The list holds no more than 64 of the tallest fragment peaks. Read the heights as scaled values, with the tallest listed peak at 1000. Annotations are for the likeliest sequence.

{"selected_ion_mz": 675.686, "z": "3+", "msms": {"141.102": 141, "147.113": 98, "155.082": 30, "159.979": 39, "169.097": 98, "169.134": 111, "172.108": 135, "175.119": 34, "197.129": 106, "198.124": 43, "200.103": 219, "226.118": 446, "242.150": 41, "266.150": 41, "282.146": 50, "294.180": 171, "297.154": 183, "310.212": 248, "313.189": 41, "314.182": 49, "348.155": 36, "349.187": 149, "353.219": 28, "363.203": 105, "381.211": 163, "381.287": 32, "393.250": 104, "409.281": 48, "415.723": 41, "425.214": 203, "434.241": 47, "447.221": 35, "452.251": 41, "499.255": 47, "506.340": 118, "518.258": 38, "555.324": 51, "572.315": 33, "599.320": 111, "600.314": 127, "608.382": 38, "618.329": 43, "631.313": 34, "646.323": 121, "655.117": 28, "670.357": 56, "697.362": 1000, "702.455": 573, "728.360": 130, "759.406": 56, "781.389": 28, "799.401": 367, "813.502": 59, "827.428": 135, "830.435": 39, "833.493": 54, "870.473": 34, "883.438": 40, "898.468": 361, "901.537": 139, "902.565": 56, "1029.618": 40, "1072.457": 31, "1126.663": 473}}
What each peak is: 175.119 y1, 600.314 y5, 697.362 y6, 349.187 y6++, 883.438 y8, 200.103 b2, 313.189 b3, 499.255 b5, 646.323 b6, 759.406 b7, 830.435 b8, 172.108 a2, 618.329 a6
Peptide candidates:
1) [+57.0215]-AALEGFLAALQADPPQAER [75%]
2) something unlisted [25%]

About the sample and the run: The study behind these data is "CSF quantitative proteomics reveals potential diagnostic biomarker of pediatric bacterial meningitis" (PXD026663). The specimen is from Homo sapiens. The digestion used trypsin. Note that the instrument was Q Exactive. The software merged each recognised isotope cluster into one peak at charge 1.